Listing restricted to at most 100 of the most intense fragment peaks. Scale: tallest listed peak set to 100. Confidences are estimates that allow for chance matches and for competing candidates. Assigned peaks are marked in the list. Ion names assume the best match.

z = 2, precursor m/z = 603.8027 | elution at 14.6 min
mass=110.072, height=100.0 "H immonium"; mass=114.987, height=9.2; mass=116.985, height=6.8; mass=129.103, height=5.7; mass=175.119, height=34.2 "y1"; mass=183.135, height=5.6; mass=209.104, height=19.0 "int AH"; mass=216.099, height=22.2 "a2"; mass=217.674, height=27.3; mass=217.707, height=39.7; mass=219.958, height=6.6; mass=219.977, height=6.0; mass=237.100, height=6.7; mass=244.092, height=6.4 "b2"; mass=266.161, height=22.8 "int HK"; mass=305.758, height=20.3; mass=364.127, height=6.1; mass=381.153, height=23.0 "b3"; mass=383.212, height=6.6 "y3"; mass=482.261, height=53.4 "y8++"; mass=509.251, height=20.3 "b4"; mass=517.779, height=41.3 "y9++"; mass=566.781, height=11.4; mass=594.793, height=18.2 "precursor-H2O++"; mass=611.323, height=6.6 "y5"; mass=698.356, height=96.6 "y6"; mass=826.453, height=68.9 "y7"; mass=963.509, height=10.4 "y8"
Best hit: [Carbamidomethyl]-DAHKSEVAHR (prob. 0.70) / D[Carbamidomethyl]AHKSEVAHR (prob. 0.15)
Localization is not certain.
Observed mass: 1205.591 Da

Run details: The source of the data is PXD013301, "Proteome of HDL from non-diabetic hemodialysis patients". The material is from Homo sapiens. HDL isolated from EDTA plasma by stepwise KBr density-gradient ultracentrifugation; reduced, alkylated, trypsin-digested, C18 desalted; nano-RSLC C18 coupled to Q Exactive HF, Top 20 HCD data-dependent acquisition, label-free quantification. Sample conditions: material: HDL from plasma; clinical group: healthy control (potential kidney donor). The protease here was trypsin.